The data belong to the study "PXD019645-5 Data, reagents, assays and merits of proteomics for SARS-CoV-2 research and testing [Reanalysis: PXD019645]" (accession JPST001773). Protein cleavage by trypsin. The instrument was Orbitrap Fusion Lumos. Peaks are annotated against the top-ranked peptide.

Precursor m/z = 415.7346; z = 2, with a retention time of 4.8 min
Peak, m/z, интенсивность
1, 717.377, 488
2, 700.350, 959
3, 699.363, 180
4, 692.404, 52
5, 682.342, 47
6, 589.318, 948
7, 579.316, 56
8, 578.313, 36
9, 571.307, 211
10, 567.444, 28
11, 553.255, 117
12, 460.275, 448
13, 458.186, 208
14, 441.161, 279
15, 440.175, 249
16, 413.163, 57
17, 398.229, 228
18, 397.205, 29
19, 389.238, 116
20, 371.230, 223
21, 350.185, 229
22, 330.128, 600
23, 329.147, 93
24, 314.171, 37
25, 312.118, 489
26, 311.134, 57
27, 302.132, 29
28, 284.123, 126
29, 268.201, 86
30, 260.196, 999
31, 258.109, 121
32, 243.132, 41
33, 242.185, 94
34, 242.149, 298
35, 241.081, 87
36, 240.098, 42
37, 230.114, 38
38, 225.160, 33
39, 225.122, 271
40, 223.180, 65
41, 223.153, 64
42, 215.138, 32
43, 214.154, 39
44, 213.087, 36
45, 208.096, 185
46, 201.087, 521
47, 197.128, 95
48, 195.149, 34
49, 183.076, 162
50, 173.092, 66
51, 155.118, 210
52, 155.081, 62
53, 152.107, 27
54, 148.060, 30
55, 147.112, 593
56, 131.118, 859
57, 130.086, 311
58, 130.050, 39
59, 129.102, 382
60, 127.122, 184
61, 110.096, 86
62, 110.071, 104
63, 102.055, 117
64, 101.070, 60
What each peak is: 147.112 -> y1+, 260.196 -> y2+, 389.238 -> y3+, 460.275 -> y4+, 589.318 -> y5+, 717.377 -> y6+, 242.149 -> b2+, 129.102 -> y1-H2O+, 130.086 -> y1-NH3+, 242.185 -> y2-H2O+, 371.230 -> y3-H2O+, 571.307 -> y5-H2O+, 699.363 -> y6-H2O+, 700.350 -> y6-NH3+, 350.185 -> y6-H2O++, 225.122 -> b2-NH3+, 553.255 -> b5-H2O+, 214.154 -> a2+, 173.092 -> int. EA-CO, 183.076 -> int. EA-H2O, 201.087 -> int. EA, 215.138 -> int. EI-CO, 230.114 -> int. QE-CO, 240.098 -> int. QE-H2O, 243.132 -> int. EI, 258.109 -> int. QE, 311.134 -> int. QEA-H2O, 312.118 -> int. EAE-H2O, 314.171 -> int. AEI, 329.147 -> int. QEA, 330.128 -> int. EAE, 458.186 -> int. QEAE, 101.070 -> imm Q, 102.055 -> imm E
Candidate: LQEAEIK
Reliability: favoured, 65%
Alternative assignments: IQEAELK - outside chance, 15%; LQEAELK - outside chance, 15%
These differ only by I and L, which have the same mass.